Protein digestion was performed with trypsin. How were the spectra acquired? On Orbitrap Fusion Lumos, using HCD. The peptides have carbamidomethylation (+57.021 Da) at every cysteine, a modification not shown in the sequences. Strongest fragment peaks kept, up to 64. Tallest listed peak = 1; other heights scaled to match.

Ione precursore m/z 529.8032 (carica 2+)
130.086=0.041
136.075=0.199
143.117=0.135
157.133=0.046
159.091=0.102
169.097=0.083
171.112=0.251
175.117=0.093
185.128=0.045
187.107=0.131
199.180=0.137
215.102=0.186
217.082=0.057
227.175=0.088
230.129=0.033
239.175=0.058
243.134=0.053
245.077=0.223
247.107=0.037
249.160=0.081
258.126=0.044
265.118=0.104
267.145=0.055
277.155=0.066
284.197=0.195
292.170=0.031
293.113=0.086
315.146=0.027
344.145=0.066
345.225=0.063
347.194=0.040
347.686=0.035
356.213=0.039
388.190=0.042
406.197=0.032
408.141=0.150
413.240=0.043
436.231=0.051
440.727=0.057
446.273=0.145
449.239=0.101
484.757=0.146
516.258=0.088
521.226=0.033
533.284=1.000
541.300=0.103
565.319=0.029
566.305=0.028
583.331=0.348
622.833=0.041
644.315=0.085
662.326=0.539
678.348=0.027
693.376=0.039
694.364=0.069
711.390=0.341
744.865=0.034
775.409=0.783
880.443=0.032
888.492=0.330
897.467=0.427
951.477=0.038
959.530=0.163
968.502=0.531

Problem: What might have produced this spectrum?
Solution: VAIIEPGGFR (almost certain)

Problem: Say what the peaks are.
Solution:
y5 533.284
y7 775.409
y6 662.326
y8 888.492
b2 171.112
b3 284.197
y9 959.530
int. II-CO 199.180
a2 143.117
y1 175.117
y5-NH3 516.258
int. II 227.175
y6-H2O 644.315
y5(2+) 267.145
int. IE 243.134
y4 436.231
int. AI-CO 157.133
int. AI 185.128
Probably co-isolated: VDEYLAWQHTGLR [z=3] - b2 215.102, b3 344.145, y3 345.225, y4 446.273, y5 583.331, y6 711.390, y7 897.467, y8 968.502